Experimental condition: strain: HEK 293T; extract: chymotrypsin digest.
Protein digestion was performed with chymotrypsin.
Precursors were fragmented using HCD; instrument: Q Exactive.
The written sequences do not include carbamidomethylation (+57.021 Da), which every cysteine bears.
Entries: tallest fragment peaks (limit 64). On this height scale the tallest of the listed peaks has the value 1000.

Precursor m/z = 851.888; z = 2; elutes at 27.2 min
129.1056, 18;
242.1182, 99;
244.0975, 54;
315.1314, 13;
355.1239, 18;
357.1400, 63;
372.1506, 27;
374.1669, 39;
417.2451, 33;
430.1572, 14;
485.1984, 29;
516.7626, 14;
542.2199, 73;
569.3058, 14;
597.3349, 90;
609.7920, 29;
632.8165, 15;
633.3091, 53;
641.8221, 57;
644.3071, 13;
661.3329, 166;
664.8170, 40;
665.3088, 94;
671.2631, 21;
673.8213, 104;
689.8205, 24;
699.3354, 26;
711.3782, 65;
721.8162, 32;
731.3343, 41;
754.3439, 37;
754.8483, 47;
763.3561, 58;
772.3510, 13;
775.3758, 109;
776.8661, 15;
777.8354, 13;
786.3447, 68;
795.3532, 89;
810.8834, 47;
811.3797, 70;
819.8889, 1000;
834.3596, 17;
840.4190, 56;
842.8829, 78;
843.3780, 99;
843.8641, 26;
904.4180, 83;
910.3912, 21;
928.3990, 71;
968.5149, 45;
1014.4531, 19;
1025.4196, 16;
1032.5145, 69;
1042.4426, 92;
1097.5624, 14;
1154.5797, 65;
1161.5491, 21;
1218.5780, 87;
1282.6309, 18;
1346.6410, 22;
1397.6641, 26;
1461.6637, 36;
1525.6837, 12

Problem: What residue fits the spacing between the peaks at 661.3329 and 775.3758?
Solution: The observed gap, 114.0429, agrees with the residue mass of asparagine (N), 114.0429.

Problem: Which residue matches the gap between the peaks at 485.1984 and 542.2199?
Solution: The gap equals 57.0215 and corresponds to glycine (G), which has a residue mass of 57.0215.

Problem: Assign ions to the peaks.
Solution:
417.2451  y3+ +REL
661.3329  y5+ +PM(ox)
775.3758  y6+ +N
904.4180  y7+ +E
1032.5145  y8+ +K
516.7626  y8++
1161.5491  y9+ +E
1218.5780  y10+ +G
609.7920  y10++
1346.6410  y11+ +Q
673.8213  y11++
1461.6637  y12+ +D
731.3343  y12++
357.1400  b3+ +(ac)-AQD
485.1984  b4+ +Q
542.2199  b5+ +G
671.2631  b6+ +E
928.3990  b8+ +KE
1042.4426  b9+ +N
721.8162  b12++ +PM(ox)R
786.3447  b13++ +E
597.3349  y5-CH4SO+
644.3071  y5-NH3+
711.3782  y6-CH4SO+
840.4190  y7-CH4SO+
968.5149  y8-CH4SO+
1097.5624  y9-CH4SO+
1154.5797  y10-CH4SO+
1282.6309  y11-CH4SO+
641.8221  y11-CH4SO++
664.8170  y11-H2O++
665.3088  y11-NH3++
1397.6641  y12-CH4SO+
699.3354  y12-CH4SO++
910.3912  b8-H2O+
1025.4196  b9-NH3+
1014.4531  a9+
819.8889  precursor-CH4SO++
842.8829  precursor-H2O++
843.3780  precursor-NH3++
315.1314  internal QGE
372.1506  internal QDQ
430.1572  internal DQGE

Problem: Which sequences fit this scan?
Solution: (ac)-AQDQGEKENPM(ox)REL
Reliability: near certain, 98%

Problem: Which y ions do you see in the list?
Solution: y3, y5, y6, y7, y8, y9, y10, y11 and y12.

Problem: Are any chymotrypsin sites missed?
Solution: Missed sites: 0.

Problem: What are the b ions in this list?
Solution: b3, b4, b5, b6, b8, b9, b12 and b13.

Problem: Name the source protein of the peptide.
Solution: Large ribosomal subunit protein uL5 (RPL11, P62913), residues 2 to 15.